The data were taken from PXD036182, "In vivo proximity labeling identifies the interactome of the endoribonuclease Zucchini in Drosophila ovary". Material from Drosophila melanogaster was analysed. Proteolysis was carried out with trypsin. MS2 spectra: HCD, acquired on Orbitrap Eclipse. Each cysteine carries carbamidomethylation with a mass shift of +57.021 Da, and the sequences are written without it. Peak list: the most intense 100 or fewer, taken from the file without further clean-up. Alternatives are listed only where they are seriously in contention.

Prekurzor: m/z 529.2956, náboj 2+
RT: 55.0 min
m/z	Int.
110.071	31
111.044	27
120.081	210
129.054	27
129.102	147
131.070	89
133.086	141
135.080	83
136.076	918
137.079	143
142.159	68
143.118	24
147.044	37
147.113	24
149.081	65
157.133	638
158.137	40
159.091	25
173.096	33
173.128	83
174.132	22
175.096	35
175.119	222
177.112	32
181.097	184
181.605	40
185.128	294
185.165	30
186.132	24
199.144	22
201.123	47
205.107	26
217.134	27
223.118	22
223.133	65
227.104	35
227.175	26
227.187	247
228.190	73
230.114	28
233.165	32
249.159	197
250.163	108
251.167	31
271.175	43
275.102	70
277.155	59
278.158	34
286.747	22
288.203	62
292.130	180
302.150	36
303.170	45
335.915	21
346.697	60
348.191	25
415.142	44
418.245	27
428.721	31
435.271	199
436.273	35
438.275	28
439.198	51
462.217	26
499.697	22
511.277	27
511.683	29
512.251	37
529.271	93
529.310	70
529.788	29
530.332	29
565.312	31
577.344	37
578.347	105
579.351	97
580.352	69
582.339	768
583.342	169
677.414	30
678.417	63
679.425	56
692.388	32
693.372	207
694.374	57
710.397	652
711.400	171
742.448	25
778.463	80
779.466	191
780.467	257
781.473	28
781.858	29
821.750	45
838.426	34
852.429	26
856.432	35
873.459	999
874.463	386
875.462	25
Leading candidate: ALYQFFLR (prob. 0.99)
Modified residues: none; Formula: C53H76N12O11; Mass error: +0.9 ppm; Share of listed intensity explained: 64%; Bond coverage: 6 of 7; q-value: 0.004; Protein's organism: Drosophila melanogaster; Precursor neutral mass: 1056.577 Da; Cleavage: one end was not made by the enzyme
Peak assignments:
873.459: y6
136.076: imm. Y
582.339: y4
710.397: y5
157.133: a2
874.463: y6+i
185.128: b2
175.119: y1
120.081: imm. F
693.372: y5-NH3
435.271: y3
249.159: LY-CO internal
292.130: YQ internal
711.400: y5+i
583.342: y4+i
137.079: imm. Y+i
288.203: y2
277.155: LY internal
694.374: y5-NH3+i
439.198: YQF internal
271.175: y2-NH3
158.137: a2+i
436.273: y3+i
856.432: y6-NH3
428.721: y6-NH3^2
565.312: y4-NH3
418.245: y3-NH3
875.462: y6+2i
348.191: b3
186.132: b2+i